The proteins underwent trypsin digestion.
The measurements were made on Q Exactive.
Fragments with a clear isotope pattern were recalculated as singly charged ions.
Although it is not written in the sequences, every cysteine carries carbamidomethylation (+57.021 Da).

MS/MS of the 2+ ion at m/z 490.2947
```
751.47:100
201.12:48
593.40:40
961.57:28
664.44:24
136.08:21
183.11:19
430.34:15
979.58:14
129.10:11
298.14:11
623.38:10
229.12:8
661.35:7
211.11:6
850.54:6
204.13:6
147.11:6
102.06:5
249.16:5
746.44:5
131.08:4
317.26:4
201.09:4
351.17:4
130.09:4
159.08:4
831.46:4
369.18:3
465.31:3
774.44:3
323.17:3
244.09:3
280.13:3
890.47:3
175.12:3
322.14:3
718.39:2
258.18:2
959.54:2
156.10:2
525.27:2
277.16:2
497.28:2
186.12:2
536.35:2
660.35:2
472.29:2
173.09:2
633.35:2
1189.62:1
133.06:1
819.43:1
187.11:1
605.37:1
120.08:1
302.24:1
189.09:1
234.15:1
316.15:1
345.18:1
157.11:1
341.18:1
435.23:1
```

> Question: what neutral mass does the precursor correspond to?
A neutral mass of 978.575 Da follows from (m/z − 1.00728) × 2.

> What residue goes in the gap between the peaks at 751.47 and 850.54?
The residue matching the gap of 99.07 is valine (V), residue mass 99.07.

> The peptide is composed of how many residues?
8 residues in total.

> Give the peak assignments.
102.06,a1
129.10,y1-H2O
130.09,y1-NH3
136.08,immonium Y
147.11,y1
201.12,a2
211.11,b2-H2O
229.12,b2
234.15,y2
751.47,y6
850.54,y7
979.58,precursor

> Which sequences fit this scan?
EVYKLISK
Confidence: very high